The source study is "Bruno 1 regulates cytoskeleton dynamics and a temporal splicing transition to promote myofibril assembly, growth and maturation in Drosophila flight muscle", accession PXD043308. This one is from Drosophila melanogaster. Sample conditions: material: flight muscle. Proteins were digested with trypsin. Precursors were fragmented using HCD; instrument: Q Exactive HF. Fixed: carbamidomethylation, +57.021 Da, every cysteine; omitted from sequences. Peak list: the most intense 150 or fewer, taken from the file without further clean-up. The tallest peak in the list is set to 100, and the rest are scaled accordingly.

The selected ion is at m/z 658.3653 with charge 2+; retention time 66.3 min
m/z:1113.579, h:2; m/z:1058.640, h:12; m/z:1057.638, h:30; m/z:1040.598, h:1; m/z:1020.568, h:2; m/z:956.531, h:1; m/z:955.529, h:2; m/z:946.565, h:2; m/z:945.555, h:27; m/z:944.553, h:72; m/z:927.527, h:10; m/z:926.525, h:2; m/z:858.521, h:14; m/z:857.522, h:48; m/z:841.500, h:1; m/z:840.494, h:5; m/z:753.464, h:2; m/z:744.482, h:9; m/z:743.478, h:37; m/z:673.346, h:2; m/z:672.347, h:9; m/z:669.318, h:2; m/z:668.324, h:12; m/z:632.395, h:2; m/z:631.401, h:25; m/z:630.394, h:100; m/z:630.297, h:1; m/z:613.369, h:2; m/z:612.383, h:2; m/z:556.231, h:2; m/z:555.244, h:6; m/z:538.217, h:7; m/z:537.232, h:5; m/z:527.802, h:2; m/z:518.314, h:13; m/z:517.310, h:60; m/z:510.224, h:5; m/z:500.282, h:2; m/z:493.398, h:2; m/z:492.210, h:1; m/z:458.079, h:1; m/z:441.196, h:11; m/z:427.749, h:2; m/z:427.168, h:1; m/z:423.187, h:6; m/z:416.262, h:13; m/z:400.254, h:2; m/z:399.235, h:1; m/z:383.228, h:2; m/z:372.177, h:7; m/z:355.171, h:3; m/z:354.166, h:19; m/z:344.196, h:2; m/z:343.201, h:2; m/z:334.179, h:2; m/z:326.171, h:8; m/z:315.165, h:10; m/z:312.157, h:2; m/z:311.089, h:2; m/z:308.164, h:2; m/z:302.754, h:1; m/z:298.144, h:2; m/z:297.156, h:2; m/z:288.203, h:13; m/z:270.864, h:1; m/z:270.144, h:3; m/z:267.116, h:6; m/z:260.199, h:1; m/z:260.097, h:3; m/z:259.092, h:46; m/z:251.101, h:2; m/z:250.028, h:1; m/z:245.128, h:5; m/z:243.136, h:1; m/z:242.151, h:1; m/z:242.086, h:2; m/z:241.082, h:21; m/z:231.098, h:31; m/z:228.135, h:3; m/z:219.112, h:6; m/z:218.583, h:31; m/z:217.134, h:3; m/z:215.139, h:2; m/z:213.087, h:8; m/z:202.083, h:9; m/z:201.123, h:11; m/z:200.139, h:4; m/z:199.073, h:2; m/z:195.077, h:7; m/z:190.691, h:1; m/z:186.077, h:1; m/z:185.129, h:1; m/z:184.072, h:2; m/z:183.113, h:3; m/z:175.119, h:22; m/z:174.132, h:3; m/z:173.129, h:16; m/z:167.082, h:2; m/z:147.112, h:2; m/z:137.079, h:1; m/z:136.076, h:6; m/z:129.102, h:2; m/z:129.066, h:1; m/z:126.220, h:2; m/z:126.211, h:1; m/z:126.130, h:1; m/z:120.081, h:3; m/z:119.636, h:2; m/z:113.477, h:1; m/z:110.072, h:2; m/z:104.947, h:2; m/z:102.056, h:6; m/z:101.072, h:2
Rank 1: EELSNILTQLR
Probability: 99%
Modifications: none | Calculated monoisotopic mass: 1314.7143 Da | Explained intensity: 80% | Bond coverage: 9 of 10 | Measured neutral mass: 1314.716 Da | Residues the ladder does not order: none
Assigned peaks: 101.072 -> imm. Q | 102.056 -> a1 | 173.129 -> int LS-CO | 174.132 -> int LS-CO M+1 | 175.119 -> y1 | 183.113 -> int LS-H2O | 184.072 -> int SN-H2O | 200.139 -> int NI-CO | 201.123 -> int LS | 202.083 -> int SN | 215.139 -> int LT | 228.135 -> int NI | 231.098 -> a2 | 241.082 -> b2-H2O | 242.086 -> b2-H2O M+1 | 242.151 -> int QL | 243.136 -> int EL | 259.092 -> b2 | 260.097 -> b2 M+1 | 288.203 -> y2 | 297.156 -> int LSN-H2O | 315.165 -> int LSN | 343.201 -> int LTQ | 354.166 -> b3-H2O | 355.171 -> b3-H2O M+1 | 372.177 -> b3 | 399.235 -> y3-NH3 | 416.262 -> y3 | 441.196 -> b4-H2O | 500.282 -> y4-NH3 | 517.310 -> y4 | 518.314 -> y4 M+1 | 555.244 -> b5-H2O | 556.231 -> b5-NH3 | 612.383 -> y5-H2O | 613.369 -> y5-NH3 | 630.394 -> y5 | 631.401 -> y5 M+1 | 668.324 -> b6-H2O | 743.478 -> y6 | 744.482 -> y6 M+1 | 840.494 -> y7-NH3 | 841.500 -> y7-NH3 M+1 | 857.522 -> y7 | 858.521 -> y7 M+1 | 927.527 -> y8-NH3 | 944.553 -> y8 | 945.555 -> y8 M+1 | 946.565 -> y8 M+2 | 1057.638 -> y9 | 1058.640 -> y9 M+1